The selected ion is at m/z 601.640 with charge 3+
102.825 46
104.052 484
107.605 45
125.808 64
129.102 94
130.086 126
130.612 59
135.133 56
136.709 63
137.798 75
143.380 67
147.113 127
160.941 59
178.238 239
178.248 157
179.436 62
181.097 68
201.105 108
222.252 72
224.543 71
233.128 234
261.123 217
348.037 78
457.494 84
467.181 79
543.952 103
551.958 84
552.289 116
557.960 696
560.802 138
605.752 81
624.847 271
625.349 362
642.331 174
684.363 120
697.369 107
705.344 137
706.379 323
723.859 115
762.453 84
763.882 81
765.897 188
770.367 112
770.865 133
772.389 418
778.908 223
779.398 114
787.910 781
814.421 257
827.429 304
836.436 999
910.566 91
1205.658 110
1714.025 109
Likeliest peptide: MPYYPIELLQVATVK plus a calcium ion in place of two protons (+37.947 Da), site not determined
Match probability: 20%
Could also be: MPYYPLELLQVATVK plus a calcium ion in place of two protons (+37.947 Da), site not determined (20%)
Leucine and isoleucine cannot be told apart here.
Measured neutral mass: 1801.898 Da
Ion assignments for the first candidate: 104.052: imm(M) | 129.102: y1-H2O | 130.086: y1-NH3 | 147.113: y1 | 201.105: a2 | 233.128: int. PY-CO | 261.123: int. PY | 557.960: y14+++ | 624.847: y11++ | 625.349: y11++ isotope | 697.369: y12-H2O++ | 706.379: y12++ | 778.908: y13-H2O++ | 779.398: y13-NH3++ | 787.910: y13++ | 827.429: y14-H2O++ | 836.436: y14++

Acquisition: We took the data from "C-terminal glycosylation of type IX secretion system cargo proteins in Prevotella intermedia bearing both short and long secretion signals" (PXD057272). The sample originates from Prevotella intermedia ATCC 25611 = DSM 20706. Experimental condition: strain: ATCC 25611; medium: brain-heart infusion and tryptic soy broth with hemin, vitamin K and cysteine; time: 24 h growth. Enzyme: trypsin. MS/MS on Orbitrap Fusion Lumos, fragmentation by HCD.